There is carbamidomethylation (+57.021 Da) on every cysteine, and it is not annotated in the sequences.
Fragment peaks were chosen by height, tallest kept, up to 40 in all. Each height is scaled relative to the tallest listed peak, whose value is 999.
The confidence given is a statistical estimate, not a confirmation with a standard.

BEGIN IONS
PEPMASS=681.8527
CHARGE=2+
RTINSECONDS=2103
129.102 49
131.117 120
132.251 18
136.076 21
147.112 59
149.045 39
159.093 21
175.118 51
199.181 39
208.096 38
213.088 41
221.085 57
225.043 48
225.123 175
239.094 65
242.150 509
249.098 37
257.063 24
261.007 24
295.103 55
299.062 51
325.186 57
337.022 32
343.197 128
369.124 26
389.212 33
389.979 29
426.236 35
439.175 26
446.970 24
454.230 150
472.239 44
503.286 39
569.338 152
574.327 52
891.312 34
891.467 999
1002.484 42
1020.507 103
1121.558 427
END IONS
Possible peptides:
- LKTELDCLQN(+0.98)K (very low)
- LKTELDCLQ(+0.98)NK (very low)
Too few site-determining ions to place the modification firmly.
Neutral mass: 1361.691 Da
Explained peaks under the best match:
129.102	y1-H2O+
147.112	y1+
503.286	y4+

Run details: Sample source (organism): Homo sapiens. The method of fragmentation was HCD.